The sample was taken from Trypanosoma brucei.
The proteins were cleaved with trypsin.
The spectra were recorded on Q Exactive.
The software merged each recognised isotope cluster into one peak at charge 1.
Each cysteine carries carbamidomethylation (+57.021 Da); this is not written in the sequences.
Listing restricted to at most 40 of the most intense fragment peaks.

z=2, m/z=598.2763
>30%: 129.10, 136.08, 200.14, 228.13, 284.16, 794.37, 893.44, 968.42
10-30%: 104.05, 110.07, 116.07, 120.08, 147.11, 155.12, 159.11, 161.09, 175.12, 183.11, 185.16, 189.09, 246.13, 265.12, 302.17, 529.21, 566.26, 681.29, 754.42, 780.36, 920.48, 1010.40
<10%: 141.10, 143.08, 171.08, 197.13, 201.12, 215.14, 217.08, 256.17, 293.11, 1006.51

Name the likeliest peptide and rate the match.
1. NLGMVDTCTGK (prob. 99%)

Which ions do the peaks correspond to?
  104.05 M immonium
  129.10 y_1-H2O
  147.11 y_1
  200.14 a_2
  228.13 b_2
  566.26 y_5
  681.29 y_6
  780.36 y_7
  968.42 y_9

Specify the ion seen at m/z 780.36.
For m/z 780.36, the assignment is y_7: the last 7 residues (VDTCTGK), charge 1+.

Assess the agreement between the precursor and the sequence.
Since the calculated m/z is 598.2759, the error works out to +0.6 ppm.

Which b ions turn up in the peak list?
b2.

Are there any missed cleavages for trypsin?
None were missed.